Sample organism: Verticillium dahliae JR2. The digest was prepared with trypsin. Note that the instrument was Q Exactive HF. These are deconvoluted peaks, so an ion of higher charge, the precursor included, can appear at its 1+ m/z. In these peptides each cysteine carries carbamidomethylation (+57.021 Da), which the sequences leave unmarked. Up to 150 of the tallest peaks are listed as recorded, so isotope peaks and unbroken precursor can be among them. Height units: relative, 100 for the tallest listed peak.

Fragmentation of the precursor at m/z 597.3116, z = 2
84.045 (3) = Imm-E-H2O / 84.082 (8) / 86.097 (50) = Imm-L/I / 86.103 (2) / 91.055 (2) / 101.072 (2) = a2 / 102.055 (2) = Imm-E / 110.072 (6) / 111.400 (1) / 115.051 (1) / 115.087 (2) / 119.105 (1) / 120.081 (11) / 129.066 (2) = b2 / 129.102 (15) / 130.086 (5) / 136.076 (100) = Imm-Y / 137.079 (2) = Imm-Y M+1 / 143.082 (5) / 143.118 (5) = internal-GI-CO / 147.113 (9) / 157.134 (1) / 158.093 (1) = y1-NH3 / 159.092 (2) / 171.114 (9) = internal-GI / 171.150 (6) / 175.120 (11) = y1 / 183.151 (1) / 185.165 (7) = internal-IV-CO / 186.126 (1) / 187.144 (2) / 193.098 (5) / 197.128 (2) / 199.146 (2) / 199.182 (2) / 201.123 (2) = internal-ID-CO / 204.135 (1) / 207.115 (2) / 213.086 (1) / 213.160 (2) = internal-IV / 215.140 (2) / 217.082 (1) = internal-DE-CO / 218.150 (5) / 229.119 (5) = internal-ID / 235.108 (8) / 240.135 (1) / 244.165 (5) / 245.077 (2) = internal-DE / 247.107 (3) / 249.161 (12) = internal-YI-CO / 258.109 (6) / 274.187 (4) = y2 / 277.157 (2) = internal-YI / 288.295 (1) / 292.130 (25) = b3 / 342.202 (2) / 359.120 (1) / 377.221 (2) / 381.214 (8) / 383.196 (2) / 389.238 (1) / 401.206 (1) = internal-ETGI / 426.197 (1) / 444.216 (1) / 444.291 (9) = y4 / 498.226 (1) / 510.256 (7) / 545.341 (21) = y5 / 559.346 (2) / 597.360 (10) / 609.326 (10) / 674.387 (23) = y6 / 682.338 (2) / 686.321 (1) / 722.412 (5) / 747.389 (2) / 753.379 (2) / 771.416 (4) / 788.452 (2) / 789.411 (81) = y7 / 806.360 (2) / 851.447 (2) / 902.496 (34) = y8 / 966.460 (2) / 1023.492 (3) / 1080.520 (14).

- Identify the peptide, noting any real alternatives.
  * AGYIDETGIVR (0.99)

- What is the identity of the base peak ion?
  Ion Imm-Y is the peak at m/z 136.076: the immonium ion of tyrosine.

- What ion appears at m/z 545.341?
  The peak at m/z 545.341 is y5: the last 5 residues (TGIVR), charge 1+.

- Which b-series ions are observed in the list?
  b2 and b3.

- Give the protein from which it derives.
  Uncharacterized protein (BJF96_g5320, A0A444RW56), residues 229 to 239.